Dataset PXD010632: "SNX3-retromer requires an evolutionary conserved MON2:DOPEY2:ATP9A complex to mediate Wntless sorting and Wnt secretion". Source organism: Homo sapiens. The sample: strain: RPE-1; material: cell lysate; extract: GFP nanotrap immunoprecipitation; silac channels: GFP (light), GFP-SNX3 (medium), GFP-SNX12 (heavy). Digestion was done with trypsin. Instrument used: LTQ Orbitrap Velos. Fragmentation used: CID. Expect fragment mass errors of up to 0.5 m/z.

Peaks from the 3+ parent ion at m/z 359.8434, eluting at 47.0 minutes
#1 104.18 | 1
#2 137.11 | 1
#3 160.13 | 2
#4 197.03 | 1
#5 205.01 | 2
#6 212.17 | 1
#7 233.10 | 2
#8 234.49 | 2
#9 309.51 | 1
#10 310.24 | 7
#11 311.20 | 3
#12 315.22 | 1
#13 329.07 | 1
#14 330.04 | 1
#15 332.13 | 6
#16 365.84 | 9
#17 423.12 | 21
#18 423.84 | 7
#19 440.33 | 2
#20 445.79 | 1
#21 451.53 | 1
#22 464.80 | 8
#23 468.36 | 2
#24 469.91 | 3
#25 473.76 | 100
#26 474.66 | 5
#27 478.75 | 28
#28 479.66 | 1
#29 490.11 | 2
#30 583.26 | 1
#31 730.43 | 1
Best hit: MTDFDR[+10.0083]FK[+8.0142]
Match confidence: almost certain, 99%
Intensity explained: 62%; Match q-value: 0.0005; Measured neutral mass: 1076.508 Da
What each peak is:
y5^2+	365.84
y6^2+	423.12
y7^2+	473.76
b2	233.10
y7-H2O^2+	464.80